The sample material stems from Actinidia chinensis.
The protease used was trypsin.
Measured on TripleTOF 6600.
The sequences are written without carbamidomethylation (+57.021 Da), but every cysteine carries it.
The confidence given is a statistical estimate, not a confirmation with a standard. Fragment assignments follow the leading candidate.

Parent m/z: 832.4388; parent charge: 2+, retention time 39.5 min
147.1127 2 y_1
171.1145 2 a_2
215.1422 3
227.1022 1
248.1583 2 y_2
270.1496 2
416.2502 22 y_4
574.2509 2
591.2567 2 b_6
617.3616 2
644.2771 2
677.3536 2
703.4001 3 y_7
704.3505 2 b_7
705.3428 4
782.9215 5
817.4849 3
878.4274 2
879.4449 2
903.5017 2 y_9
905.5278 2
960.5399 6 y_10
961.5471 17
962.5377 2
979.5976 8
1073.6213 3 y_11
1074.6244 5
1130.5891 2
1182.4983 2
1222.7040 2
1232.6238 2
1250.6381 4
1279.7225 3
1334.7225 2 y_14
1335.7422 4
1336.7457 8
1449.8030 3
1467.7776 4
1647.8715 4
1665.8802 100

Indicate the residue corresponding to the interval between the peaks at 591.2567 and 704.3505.
Gap of 113.0938 observed, consistent with residue mass 113.0841 for leucine or isoleucine (L/I).

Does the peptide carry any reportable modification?
No.

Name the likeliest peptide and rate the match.
TPMGGFLGSLSSLPATK (high)

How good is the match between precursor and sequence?
By calculation the m/z is 832.4398, which means an error of -1.2 ppm.

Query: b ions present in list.
b6 and b7.

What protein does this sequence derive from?
Cytochrome P450 CYP749A22 like (CEY00_Acc31218, A0A2R6PAZ1), residues 26 to 42; number of other genes with the same peptide: 2.

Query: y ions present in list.
y1, y2, y4, y7, y9, y10, y11 and y14.